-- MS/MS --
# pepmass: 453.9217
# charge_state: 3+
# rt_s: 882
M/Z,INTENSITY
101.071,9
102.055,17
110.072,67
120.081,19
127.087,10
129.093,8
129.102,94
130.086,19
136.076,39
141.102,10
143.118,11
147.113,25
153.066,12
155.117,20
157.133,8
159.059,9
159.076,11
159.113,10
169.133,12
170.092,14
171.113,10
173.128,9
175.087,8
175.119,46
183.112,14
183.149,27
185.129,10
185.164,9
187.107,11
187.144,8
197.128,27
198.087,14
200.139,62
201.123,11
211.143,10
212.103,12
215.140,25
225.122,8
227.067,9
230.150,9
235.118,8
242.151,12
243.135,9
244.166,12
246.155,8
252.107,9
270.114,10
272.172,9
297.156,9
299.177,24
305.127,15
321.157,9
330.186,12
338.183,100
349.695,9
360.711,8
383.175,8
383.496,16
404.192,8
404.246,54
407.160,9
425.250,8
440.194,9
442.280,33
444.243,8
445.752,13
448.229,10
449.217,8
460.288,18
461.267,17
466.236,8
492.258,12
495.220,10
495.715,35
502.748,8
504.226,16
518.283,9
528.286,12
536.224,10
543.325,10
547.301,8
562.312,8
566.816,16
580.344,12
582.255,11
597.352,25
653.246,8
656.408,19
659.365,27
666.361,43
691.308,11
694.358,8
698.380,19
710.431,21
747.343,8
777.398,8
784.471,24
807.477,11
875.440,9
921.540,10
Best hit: NLPNHQLTPVAR
Posterior probability: 99%
Modified residues: none | Molecular formula: C59H98N20O17 | Calculated mass: 1358.7419 Da | Precursor error: +1.0 ppm | Matched intensity: 20% | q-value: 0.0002 | Precursor neutral mass: 1358.743 Da | Order not shown by the fragments: N1-L2, P9-V10
Marked peaks: 101.071 Imm-Q, 110.072 Imm-H, 175.119 y1, 200.139 a2, 246.155 y2, 425.250 y4-17, 442.280 y4, 461.267 y8^2, 518.283 y9^2, 543.325 y5, 566.816 y10^2, 656.408 y6, 784.471 y7, 921.540 y8

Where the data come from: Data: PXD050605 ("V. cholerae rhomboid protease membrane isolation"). The sample was prepared from Vibrio cholerae O1 biovar El Tor str. N16961. Conditions of this sample: strain: N16961; material: membrane fraction; fraction: gel band 10. Digest: trypsin. Acquisition instrument: Orbitrap Fusion Lumos.